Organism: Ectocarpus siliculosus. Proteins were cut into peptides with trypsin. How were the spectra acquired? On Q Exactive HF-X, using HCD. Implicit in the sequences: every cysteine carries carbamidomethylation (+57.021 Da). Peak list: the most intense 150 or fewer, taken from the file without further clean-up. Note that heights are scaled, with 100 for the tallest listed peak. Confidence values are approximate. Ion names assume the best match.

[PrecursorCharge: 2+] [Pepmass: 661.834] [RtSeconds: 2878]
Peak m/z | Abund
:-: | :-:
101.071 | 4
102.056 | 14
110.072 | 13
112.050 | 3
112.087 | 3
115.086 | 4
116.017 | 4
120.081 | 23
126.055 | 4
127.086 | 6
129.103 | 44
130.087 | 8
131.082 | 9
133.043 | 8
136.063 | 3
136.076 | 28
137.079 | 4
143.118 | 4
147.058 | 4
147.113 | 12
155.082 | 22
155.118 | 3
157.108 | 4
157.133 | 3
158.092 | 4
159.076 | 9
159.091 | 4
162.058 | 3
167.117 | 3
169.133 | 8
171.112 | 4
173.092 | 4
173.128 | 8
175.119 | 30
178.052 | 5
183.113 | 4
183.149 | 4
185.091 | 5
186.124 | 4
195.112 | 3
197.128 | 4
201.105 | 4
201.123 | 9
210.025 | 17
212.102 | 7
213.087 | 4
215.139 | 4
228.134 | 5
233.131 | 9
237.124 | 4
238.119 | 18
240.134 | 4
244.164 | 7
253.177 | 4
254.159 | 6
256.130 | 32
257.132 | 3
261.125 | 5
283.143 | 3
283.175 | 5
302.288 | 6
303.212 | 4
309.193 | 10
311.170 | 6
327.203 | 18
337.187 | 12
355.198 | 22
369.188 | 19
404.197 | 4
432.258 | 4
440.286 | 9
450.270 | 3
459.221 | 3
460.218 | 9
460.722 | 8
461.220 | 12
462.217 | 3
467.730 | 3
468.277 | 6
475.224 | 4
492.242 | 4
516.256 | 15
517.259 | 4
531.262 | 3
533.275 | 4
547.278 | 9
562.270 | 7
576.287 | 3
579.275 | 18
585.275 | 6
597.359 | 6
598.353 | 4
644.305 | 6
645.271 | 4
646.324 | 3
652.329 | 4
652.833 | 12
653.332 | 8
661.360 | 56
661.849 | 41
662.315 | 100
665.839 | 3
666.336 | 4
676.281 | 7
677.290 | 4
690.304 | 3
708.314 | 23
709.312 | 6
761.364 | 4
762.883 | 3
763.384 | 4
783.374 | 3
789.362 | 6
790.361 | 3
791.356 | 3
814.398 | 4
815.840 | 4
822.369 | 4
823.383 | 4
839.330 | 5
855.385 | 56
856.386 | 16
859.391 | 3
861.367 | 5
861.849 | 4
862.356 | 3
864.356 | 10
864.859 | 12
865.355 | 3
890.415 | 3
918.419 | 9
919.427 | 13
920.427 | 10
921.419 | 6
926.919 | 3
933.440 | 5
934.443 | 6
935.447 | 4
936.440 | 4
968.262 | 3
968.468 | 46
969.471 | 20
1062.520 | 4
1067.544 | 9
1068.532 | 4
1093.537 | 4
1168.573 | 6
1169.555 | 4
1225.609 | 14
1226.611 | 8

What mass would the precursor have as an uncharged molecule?
Mass (neutral) 1321.653 Da, computed as (m/z − 1.00728) × 2.

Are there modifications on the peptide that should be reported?
None.

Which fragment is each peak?
- 175.119: y1 +R
- 492.242: y4 +TSE
- 579.275: y5 +S
- 708.314: y6 +E
- 855.385: y7 +F
- 968.468: y8 +L
- 1067.544: y9 +V
- 1225.609: y11 +GT
- 155.082: b2 +PG
- 256.130: b3 +T
- 355.198: b4 +V
- 468.277: b5 +L
- 157.108: y1-H2O
- 158.092: y1-NH3
- 690.304: y6-H2O
- 576.287: y10-NH3²⁺
- 238.119: b3-H2O
- 337.187: b4-H2O
- 450.270: b5-H2O
- 127.086: a2
- 228.134: a3
- 327.203: a4
- 440.286: a5
- 652.833: parent-H2O²⁺
- 102.056: immonium E
- 112.087: immonium R-NH3
- 120.081: immonium F
- 257.132: b3 isotope
- 653.332: parent-H2O²⁺ isotope
- 709.312: y6 isotope
- 856.386: y7 isotope
- 969.471: y8 isotope
- 1226.611: y11 isotope

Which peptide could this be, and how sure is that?
PGTVLFESTSER (99%)

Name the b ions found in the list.
b2, b3, b4 and b5.

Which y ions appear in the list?
y1, y4, y5, y6, y7, y8, y9 and y11.

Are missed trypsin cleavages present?
Zero.